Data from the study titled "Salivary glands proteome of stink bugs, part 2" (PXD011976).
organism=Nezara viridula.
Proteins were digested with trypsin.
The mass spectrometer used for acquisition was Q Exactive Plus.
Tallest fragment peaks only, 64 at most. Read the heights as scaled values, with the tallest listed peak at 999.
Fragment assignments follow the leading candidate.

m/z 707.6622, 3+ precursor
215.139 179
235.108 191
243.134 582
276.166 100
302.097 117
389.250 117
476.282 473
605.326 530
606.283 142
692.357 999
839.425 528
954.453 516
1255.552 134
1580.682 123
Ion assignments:
| m/z | ion |
|---|---|
| 276.166 | y2 +TR |
| 389.250 | y3 +L |
| 476.282 | y4 +S |
| 605.326 | y5 +E |
| 692.357 | y6 +S |
| 839.425 | y7 +F |
| 954.453 | y8 +D |
| 1255.552 | y11 +DGE |
| 243.134 | b2 +IE |
| 215.139 | a2 |
| 235.108 | internal SF |
| 302.097 | internal DGE |
Match: IEIESFFDGEDFSESLTR
Confidence: 99%
Modified residues: none; Chemical formula: C94H137N21O35; Mass error: +2.9 ppm; Share of listed intensity explained: 94%; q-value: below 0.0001